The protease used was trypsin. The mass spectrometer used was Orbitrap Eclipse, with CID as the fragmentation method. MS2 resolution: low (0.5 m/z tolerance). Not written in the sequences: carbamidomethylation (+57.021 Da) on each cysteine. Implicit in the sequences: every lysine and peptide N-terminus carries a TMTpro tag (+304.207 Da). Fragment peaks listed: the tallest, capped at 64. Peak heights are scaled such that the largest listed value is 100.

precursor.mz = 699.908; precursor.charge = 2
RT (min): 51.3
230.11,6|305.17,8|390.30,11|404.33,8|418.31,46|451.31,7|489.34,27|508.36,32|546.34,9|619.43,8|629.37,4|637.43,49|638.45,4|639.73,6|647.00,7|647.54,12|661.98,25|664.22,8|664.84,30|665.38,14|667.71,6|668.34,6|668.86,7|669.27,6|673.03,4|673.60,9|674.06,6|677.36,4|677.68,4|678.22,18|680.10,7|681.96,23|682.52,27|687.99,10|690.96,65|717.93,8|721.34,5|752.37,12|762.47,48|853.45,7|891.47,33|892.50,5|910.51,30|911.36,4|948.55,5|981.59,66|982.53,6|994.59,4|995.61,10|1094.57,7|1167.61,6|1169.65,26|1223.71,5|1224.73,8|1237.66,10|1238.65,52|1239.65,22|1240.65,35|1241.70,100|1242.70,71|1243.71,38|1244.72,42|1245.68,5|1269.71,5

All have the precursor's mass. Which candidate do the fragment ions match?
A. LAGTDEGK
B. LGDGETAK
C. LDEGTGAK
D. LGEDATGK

A
Matched b and y ions per candidate: 14 for A, 6 for B, 6 for C and 7 for D.

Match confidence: almost certain
Marked peaks: 451.31 y1, 508.36 y2, 637.43 y3, 752.37 y4, 853.45 y5, 910.51 y6, 981.59 y7, 418.31 b1, 489.34 b2, 546.34 b3, 647.54 b4, 762.47 b5, 891.47 b6, 948.55 b7, 629.37 b4-H2O, 390.30 a1, 619.43 y3-H2O or a4, 690.96 p-H2O++, 638.45 y3 isotope, 911.36 y6 isotope, 982.53 y7 isotope